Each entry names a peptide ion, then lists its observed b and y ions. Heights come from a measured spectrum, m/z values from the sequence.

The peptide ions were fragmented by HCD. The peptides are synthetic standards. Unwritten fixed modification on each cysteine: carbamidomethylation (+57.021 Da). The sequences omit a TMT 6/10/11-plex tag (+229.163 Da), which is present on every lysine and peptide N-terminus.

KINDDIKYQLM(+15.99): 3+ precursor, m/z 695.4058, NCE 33
166.053: 333 (y1+); 279.137: 222 (y2+); 294.218: 143 (b1++); 350.760: 127 (b2++); 407.196: 16 (y3+); 407.781: 127 (b3++); 465.295: 651 (b4++); 522.808: 1000 (b5++); 570.259: 32 (y4+); 579.350: 175 (b6++)
587.428: 79 (b1+); 635.831: 16 (y8++); 757.979: 238 (b7++); 839.511: 175 (b8++); 903.540: 191 (b9++); 927.517: 48 (y5+); 929.582: 32 (b4+); 960.082: 64 (b10++); 1040.601: 64 (y6+); 1044.609: 79 (b5+)
1155.628: 48 (y7+); 1157.693: 48 (b6+)

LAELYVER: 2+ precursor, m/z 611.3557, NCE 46
175.119: 810 (y1+); 304.162: 70 (y2+); 343.254: 260 (b1+); 403.230: 60 (y3+); 414.291: 240 (b2+); 543.334: 1000 (b3+); 566.293: 60 (y4+); 656.418: 610 (b4+); 679.377: 160 (y5+); 808.420: 40 (y6+)
819.481: 170 (b5+); 879.457: 110 (y7+); 918.550: 10 (b6+)

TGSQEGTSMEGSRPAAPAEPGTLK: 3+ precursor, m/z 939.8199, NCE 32
331.218: 125 (b1+); 376.276: 500 (y1+); 489.360: 125 (y2+); 732.373: 250 (b5+); 744.482: 1000 (y5+); 769.359: 500 (b13++); 790.952: 750 (y14++); 888.923: 250 (b16++); 890.442: 125 (b7+); 972.968: 125 (b18++)
1037.489: 1000 (b19++); 1041.614: 375 (y8+); 1043.544: 375 (y19++); 1108.065: 250 (y20++); 1165.050: 125 (b22++); 1172.094: 250 (y21++); 1221.592: 250 (b23++); 1237.557: 375 (b10+); 1244.121: 250 (y23++); 1280.741: 375 (y11+)

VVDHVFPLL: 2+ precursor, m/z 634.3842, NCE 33
245.186: 140 (y2+); 329.239: 40 (b1+); 340.700: 1000 (b4++); 342.239: 950 (y3+); 390.234: 780 (b5++); 428.307: 40 (b2+); 463.768: 560 (b6++); 489.307: 280 (y4+); 512.295: 150 (b7++); 543.334: 320 (b3+)
568.837: 130 (b8++); 680.393: 530 (b4+); 779.461: 510 (b5+); 926.530: 560 (b6+)

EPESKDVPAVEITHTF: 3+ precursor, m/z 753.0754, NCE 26
267.134: 145 (y2+); 359.213: 188 (b1+); 404.193: 333 (y3+); 505.241: 159 (y4+); 572.816: 522 (b6++); 585.308: 72 (b3+); 618.325: 58 (y5+); 622.350: 652 (b7++); 670.877: 29 (b8++); 706.395: 217 (b9++)
755.930: 406 (b10++); 820.451: 986 (b11++); 836.959: 29 (y13++); 876.993: 594 (b12++); 927.517: 1000 (b13++); 950.007: 116 (y15++); 996.046: 72 (b14++); 1014.525: 87 (y9+); 1113.594: 58 (y10+); 1243.693: 43 (b7+)